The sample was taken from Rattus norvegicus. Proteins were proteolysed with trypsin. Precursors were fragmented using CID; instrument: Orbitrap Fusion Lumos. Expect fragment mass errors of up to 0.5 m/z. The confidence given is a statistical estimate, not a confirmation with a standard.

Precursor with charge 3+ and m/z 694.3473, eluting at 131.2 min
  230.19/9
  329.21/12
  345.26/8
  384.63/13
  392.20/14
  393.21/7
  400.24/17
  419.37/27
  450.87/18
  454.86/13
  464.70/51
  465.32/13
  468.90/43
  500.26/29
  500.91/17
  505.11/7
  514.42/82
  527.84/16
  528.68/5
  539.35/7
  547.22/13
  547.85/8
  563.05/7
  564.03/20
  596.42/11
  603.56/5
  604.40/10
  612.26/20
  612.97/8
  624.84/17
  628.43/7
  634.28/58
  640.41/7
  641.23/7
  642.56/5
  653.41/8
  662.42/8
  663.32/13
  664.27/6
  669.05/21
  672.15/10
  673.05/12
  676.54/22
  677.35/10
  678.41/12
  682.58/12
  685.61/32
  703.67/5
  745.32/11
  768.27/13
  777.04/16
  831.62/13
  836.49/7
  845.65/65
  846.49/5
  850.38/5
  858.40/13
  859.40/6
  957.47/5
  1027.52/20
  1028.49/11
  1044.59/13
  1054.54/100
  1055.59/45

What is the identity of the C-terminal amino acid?
Y, tyrosine.

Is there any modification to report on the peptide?
Yes. Modification(s): a TMT 6/10/11-plex tag on the N-terminus and carbamidomethylation on C6.

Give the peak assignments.
392.20 y_3+ +PLY
745.32 y_6+ +SEH
858.40 y_7+ +L
957.47 y_8+ +V
1054.54 y_9+ +P
527.84 y_9++
653.41 b_4+
384.63 b_5++ +D
464.70 b_6++ +C(+57.02)
1027.52 b_7+ +V
514.42 b_7++
563.05 b_8++ +P
612.26 b_9++ +V
669.05 b_10++ +L
777.04 b_12++ +SE
845.65 b_13++ +H
564.03 b_13+++
596.42 b_14+++ +P
634.28 b_15+++ +L
640.41 y_5-H2O+
836.49 b_13-H2O++
859.40 y_7+ 13C
1028.49 b_7+ 13C
1055.59 y_9+ 13C

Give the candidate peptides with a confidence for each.
#1 (+229.16)-AQSHDC(+57.02)VPVLSEHPLY, secure

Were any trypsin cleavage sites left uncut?
Zero.

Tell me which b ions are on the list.
b4, b5, b6, b7, b8, b9, b10, b12, b13, b14 and b15.

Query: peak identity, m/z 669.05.
m/z 669.05 corresponds to b_10++, i.e. the first 10 residues (AQSHDCVPVL), charge 2+.